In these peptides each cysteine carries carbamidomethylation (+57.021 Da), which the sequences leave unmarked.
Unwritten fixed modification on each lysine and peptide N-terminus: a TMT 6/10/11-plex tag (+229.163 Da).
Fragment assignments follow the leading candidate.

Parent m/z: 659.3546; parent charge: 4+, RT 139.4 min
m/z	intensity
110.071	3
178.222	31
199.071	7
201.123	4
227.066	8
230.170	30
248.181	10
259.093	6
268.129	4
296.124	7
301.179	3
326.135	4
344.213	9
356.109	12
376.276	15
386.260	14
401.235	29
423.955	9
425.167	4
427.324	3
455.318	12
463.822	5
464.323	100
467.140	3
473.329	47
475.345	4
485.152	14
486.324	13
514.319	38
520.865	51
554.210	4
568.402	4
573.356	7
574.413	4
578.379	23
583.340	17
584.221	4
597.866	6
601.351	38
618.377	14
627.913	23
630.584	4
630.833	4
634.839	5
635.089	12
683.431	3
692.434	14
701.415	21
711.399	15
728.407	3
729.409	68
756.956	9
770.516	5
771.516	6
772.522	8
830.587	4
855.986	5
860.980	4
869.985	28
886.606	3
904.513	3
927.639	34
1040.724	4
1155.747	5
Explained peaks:
m/z 376.276: y1
m/z 473.329: y2
m/z 830.587: y3
m/z 927.639: y4
m/z 464.323: y4^2
m/z 1040.724: y5
m/z 520.865: y5^2
m/z 1155.747: y6
m/z 578.379: y6^2
m/z 627.913: y7^2
m/z 692.434: y8^2
m/z 756.956: y9^2
m/z 344.213: b1
m/z 401.235: b2
m/z 514.319: b3
m/z 601.351: b4
m/z 729.409: b5
m/z 455.318: y2-18
m/z 683.431: y8-18^2
m/z 855.986: y11-98^2
m/z 904.513: y12-98^2
m/z 583.340: b4-18
m/z 711.399: b5-18
m/z 486.324: a3
m/z 573.356: a4
m/z 701.415: a5
m/z 201.123: internal-LS
m/z 259.093: internal-EE
m/z 568.402: internal-IPK
m/z 230.170: tag ion
Ranking:
  NGLSQPS[+79.9663]EEEVDIPKPK: 0.99
Modifications: phosphorylation on S7
Calculated monoisotopic mass: 2633.3922 Da
Matched intensity: 72%
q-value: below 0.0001
Protein: Nucleolar RNA helicase 2 (Ddx21, Q9JIK5)
Residues: 186-202
Protein's organism: Mus musculus
Neutral mass: 2633.389 Da
Order not shown by the fragments: P6-E8

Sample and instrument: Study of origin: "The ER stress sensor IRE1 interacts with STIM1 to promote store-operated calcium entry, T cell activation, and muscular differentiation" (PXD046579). Source species: Mus musculus. The sample: strain: mouse embryonic fibroblasts; material: cells; medium: 25 mM glucose medium; extract: Fe-NTA phosphopeptide enrichment; mixed genotypes: IRE1 knockout and IRE1 knockout with IRE1-HA re-expression. Peptides were produced with trypsin as the protease. Data were collected with HCD fragmentation on Orbitrap Fusion Lumos.